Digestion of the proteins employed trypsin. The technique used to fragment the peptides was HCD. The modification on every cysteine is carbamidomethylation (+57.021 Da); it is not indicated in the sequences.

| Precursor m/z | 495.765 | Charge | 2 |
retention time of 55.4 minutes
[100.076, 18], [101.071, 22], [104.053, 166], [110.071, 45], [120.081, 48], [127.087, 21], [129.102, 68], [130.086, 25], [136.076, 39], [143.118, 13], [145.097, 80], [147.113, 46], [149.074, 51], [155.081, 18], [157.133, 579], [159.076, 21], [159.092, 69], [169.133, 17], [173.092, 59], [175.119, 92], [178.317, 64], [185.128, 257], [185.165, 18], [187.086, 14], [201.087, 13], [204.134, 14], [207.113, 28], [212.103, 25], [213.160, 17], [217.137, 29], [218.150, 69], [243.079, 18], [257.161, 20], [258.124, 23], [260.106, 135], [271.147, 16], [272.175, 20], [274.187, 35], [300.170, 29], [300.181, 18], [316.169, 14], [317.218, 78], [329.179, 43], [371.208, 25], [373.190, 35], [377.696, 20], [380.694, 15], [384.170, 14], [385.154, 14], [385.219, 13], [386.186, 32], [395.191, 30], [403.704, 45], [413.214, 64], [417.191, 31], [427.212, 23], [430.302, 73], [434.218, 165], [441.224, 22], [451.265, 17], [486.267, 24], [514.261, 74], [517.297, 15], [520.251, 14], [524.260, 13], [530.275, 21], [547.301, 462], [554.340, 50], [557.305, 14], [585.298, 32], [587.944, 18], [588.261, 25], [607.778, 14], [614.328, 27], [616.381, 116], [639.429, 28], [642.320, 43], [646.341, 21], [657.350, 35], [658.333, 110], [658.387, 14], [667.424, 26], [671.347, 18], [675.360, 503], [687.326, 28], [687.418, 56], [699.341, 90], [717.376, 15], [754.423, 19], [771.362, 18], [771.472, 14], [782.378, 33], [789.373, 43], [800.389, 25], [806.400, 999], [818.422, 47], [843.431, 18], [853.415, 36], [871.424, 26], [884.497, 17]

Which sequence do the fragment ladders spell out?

From precursor m/z 495.765 and charge 2+, the neutral mass comes to 989.515 Da.

In the y series, reading runs from the C-terminus and begins at water plus a proton (19.018):
y1 175.119: +156.101 = R
y2 274.187: +99.068 = V
y3 434.218: +160.031 = C(+57.02)
y4 547.301: +113.083 = L/I
y5 675.360: +128.059 = Q
y6 806.400: +131.040 = M
Whole peptide (MH+) minus the last y ion: 184.12 = tentatively A + L/I, order unknown

b ladder, read from the N-terminal end, beginning with a proton (1.007):
b2 185.128: +184.121 = tentatively A + L/I, order unknown
b3 316.169: +131.041 = M
b5 557.305: +241.136 = tentatively L/I + Q, order unknown
Interval from the last b ion to the full peptide (MH+ less H2O): 415.21 = a stretch of undetermined residues

Result: <184.121>MQLCVR, incomplete where a mass is shown. L stands for leucine or isoleucine, which have the same mass.

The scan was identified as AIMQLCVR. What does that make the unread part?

- AI: calculated 184.121, observed 184.121
Peptide mass: 989.515 Da (calculated).

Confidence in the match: almost certain, 99%
Peak labels:
- immonium Q, 101.07
- immonium M, 104.05
- a2, 157.13
- y1, 175.12
- b2, 185.13
- y2-NH3, 257.16
- MQ internal, 260.11
- y2, 274.19
- b3, 316.17
- IMQ internal, 373.19
- y6-NH3++, 395.19
- y6++, 403.70
- y3-NH3, 417.19
- y3, 434.22
- y4-NH3, 530.28
- y4, 547.30
- b5, 557.31
- y5-NH3, 658.33
- y5, 675.36
- y6-NH3, 789.37
- y6, 806.40
Apparently also in the isolation window: LRDEAGGTAWLVAK, charge 3, m/z 496.27; its peaks: y1 147.11, y2 218.15, y3 317.22, b3 385.22, y4 430.30, b4 514.26, b5 585.30, y5 616.38, b6 642.32, y6 687.42, b7 699.34, b8 800.39, b9 871.42